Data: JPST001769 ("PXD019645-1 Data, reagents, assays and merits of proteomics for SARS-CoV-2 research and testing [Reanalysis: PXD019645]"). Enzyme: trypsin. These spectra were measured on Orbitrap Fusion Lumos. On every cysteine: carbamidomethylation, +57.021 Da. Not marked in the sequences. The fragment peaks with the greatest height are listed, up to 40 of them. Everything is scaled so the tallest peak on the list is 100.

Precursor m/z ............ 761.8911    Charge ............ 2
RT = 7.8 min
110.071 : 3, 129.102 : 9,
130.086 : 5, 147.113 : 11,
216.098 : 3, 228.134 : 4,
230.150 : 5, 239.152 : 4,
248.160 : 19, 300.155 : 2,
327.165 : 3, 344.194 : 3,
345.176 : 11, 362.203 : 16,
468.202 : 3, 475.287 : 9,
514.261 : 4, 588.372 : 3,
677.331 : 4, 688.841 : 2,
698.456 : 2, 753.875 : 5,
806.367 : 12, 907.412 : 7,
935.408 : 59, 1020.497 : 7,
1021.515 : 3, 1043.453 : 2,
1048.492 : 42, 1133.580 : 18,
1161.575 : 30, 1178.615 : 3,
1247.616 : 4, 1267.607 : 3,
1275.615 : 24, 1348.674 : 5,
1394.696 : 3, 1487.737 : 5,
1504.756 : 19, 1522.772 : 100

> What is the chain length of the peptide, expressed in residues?
12 residues in total.

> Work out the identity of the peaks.
1522.772: parent, 935.408: b7, 1048.492: b8, 1161.575: b9, 1275.615: b10, 248.160: y2, 1133.580: a9, 362.203: y3, 806.367: b6, 147.113: y1, 345.176: y3-17, 475.287: y4, 129.102: y1-18, 907.412: a7, 1020.497: a8, 230.150: y2-18, 130.086: y1-17, 239.152: b2-17, 1247.616: a10, 514.261: b4, 228.134: internal-LN, 677.331: b5, 344.194: y3-18, 588.372: y5, 216.098: internal-NT, 1267.607: y10, 688.841: b11(2+)

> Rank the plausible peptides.
VREEYEEILNTK
Probability correct: 0.99
Competing matches: -

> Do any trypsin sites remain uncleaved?
Missed after R2; count 1.

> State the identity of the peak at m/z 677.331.
m/z 677.331, ion b5, the first 5 residues (VREEY), charge 1+.

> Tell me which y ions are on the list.
y1, y2, y3, y4, y5 and y10.

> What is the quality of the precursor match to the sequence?
Error +0.1 ppm vs. calculated m/z 761.8910.